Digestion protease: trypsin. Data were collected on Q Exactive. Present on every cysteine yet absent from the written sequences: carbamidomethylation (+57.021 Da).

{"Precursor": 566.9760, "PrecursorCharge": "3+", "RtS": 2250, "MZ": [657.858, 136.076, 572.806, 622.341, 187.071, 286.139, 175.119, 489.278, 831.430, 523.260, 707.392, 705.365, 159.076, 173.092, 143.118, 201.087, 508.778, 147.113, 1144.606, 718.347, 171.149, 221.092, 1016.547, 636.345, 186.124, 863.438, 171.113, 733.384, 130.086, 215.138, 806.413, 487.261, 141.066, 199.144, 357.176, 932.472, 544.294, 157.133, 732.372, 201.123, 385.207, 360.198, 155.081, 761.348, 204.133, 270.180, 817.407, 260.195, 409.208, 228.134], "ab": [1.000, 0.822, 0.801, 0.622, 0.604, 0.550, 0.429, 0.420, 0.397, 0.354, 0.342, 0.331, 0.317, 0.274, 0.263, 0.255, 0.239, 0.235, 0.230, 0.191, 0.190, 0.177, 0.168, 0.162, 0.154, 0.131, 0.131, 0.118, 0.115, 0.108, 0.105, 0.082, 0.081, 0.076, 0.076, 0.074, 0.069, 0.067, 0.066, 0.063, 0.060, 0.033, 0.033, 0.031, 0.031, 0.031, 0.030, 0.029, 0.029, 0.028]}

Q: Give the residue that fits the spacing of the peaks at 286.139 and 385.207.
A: The residue mass of valine (V) is 99.068, which matches the gap of 99.068.

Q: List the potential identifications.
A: GEVVAVGAGKLNDKGER, probability 99%

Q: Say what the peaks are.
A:
| m/z | ion |
|---|---|
| 657.858 | y13++ |
| 572.806 | y11++ |
| 622.341 | y12++ |
| 187.071 | b2 |
| 286.139 | b3 |
| 175.119 | y1 |
| 489.278 | y4 |
| 831.430 | y7 |
| 707.392 | y14++ |
| 159.076 | a2 |
| 143.118 | VA-CO internal |
| 508.778 | y9++ |
| 1144.606 | y11 |
| 718.347 | y6 |
| 171.149 | VV-CO internal |
| 1016.547 | y9 |
| 186.124 | GK internal |
| 171.113 | VA internal |
| 199.144 | VV internal |
| 544.294 | y10++ |
| 385.207 | b4 |
| 270.180 | VVA internal |
| 228.134 | LN internal |

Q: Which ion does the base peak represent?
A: Peak m/z 657.858 -> y13++: the last 13 residues (AVGAGKLNDKGER), charge 2+.

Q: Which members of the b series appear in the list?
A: b2, b3 and b4.

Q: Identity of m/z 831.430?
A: That peak, m/z 831.430, is y7: the last 7 residues (LNDKGER), charge 1+.